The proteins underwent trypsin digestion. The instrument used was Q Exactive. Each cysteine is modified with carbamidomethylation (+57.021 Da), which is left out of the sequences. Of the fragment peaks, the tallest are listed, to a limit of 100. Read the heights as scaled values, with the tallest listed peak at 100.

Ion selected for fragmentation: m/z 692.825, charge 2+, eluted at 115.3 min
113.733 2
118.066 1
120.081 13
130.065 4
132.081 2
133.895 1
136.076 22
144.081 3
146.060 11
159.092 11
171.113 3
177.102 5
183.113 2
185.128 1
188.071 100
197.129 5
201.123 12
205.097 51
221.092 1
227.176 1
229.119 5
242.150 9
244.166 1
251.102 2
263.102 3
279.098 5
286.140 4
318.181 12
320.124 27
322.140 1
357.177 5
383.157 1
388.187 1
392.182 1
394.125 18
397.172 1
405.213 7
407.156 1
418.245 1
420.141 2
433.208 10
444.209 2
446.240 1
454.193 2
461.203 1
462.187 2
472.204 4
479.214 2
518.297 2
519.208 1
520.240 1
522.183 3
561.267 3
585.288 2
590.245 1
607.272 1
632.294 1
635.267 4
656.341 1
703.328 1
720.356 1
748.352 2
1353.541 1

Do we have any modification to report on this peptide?
Negative.

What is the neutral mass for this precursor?
Result 1383.635 Da; calc: (m/z − 1.00728) × 2.

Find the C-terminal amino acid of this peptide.
Tryptophan, written W.

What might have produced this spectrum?
YDDIGALGFDLW
Certainty: 99%
Lower-ranked matches: none

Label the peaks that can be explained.
205.097 y1; 318.181 y2; 433.208 y3; 279.098 b2; 394.125 b3; 635.267 b6; 748.352 b7; 251.102 a2; 607.272 a6; 720.356 a7; 242.150 internal-IGA; 286.140 internal-DIG; 320.124 internal-GFD; 357.177 internal-DIGA; 120.081 F immonium; 136.076 Y immonium; 159.092 W immonium